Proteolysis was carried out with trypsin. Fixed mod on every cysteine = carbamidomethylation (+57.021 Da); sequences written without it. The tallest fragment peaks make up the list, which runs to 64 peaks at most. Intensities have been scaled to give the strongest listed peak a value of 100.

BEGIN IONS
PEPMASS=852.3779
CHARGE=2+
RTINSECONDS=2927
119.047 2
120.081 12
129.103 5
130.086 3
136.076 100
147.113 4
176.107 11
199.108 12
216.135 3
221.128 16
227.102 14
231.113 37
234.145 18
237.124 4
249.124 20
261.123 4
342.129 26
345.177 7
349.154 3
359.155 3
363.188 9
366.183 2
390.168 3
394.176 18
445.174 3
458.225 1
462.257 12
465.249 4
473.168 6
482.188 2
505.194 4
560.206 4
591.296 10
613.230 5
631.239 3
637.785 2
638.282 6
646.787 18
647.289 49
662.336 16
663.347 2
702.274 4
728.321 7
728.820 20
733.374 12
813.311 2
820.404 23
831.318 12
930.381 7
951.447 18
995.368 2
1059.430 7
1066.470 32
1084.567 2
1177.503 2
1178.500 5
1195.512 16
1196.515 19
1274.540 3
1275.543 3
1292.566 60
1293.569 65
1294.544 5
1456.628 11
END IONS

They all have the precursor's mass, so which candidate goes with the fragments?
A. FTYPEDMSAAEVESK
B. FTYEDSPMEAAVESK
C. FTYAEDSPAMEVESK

FTYPEDMSAAEVESK, choice A. For the b and y ions, the match counts are 16 for A, 9 for B and 9 for C.

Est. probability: 99%
Assigned peaks: imm(F) = 120.081 | y1-H2O = 129.103 | y1-NH3 = 130.086 | imm(Y) = 136.076 | y1 = 147.113 | internal-PE-CO = 199.108 | y2-H2O = 216.135 | a2 = 221.128 | internal-PE = 227.102 | b2-H2O = 231.113 | y2 = 234.145 | b2 = 249.124 | internal-YP = 261.123 | internal-PED = 342.129 | y3-H2O = 345.177 | internal-SAAE = 359.155 | y3 = 363.188 | internal-YPE = 390.168 | b3-H2O = 394.176 | y4 = 462.257 | internal-PEDM = 473.168 | internal-YPED = 505.194 | internal-PEDMS = 560.206 | y5 = 591.296 | internal-PEDMSA = 631.239 | y12-H2O^2 = 637.785 | b5 = 638.282 | y12^2 = 646.787 | y6 = 662.336 | y13^2 = 728.321 | y7 = 733.374 | y8 = 820.404 | y9 = 951.447 | y10 = 1066.470 | y11-H2O = 1177.503 | y11 = 1195.512 | y11+i = 1196.515 | y12-NH3 = 1275.543 | y12 = 1292.566 | y12+i = 1293.569